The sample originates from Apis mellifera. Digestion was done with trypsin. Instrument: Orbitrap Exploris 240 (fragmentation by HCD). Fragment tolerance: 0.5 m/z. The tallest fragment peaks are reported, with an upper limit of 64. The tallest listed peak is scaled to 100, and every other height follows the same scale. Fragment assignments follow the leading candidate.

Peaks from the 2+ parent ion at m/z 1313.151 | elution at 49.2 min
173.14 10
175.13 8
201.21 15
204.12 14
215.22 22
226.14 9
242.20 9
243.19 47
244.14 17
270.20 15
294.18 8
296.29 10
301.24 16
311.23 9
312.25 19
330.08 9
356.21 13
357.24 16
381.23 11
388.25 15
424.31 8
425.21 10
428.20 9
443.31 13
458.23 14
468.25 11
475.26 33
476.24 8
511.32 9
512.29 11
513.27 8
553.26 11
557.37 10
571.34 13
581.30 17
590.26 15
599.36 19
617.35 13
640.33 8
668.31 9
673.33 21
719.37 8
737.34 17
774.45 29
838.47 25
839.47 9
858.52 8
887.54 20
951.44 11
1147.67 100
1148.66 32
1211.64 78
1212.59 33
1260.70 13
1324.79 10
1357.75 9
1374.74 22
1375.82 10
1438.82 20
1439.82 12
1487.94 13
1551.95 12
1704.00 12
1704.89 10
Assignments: {"y3": 301.24, "y4": 388.25, "y5": 475.26, "y6": 590.26, "y7": 737.34, "y8": 838.47, "y9": 951.44, "y11": 1211.64, "y12": 1324.79, "y13": 1438.82, "y14": 1551.95, "b2": 243.19, "b3": 356.21, "b4": 443.31, "b6": 617.35, "b8": 858.52, "y5-NH3": 458.23, "y7-H2O": 719.37, "b4-H2O": 425.21, "b5-H2O": 512.29, "b6-H2O": 599.36, "a2": 215.22, "y2-H2O or b2-NH3": 226.14, "y5 13C": 476.24, "y8 13C": 839.47, "y11 13C": 1212.59, "y13 13C": 1439.82}
Leading candidate: IELSSSLQTDINLPYLTM[Oxidation]DSSGPK - very high, 99%
Theoretical neutral mass: 2624.2891 Da
Explained intensity: 46%
Organism: Apis mellifera
Precursor neutral mass: 2624.287 Da
Order not fixed by the main ion series: I1-E2, L7-Q8, T9-D10, P14-Y15, G22-K24